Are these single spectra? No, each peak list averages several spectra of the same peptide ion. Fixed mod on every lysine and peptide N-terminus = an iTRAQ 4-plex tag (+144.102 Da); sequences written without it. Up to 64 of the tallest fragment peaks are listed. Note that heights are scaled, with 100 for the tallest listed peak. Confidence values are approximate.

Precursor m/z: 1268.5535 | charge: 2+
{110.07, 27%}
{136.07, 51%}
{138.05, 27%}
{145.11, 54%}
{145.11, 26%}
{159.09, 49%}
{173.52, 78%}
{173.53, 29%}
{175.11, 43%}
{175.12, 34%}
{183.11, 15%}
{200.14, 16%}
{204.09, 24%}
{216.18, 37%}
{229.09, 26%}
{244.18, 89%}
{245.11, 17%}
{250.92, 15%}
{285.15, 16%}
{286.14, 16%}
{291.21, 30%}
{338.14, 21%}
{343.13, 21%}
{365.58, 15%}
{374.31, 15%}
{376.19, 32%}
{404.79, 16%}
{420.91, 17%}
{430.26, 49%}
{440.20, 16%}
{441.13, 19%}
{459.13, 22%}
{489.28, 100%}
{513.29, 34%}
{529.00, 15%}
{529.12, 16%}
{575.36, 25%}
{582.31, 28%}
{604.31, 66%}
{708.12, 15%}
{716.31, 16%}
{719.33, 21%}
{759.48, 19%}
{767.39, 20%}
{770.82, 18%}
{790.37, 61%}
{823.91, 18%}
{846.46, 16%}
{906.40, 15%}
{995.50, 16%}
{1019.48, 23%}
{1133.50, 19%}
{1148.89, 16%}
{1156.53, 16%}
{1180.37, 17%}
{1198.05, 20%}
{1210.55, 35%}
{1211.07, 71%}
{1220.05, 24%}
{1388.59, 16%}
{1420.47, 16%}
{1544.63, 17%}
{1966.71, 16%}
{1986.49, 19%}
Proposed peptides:
1) VWT[Phospho]SGQVEEYDLDADDINSR, probability 0.55
2) VWTS[Phospho]GQVEEYDLDADDINSR, probability 0.40
These differ only in where the modification sits.
Peak assignments, assuming the first: 489.28 [y4]; 244.18 [b1]; 604.31 [y5]; 790.37 [y7]; 145.11 [whole tag]; 136.07 [Y immonium]; 159.09 [W immonium]; 430.26 [b2]; 216.18 [a1]; 175.12 [y1]; 513.29 [b3-98]; 376.19 [y3]; 719.33 [y6]; 1133.50 [y10]; 285.15 [internal-GQV]

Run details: Derived from Plasmodium falciparum. MS/MS fragmentation: HCD.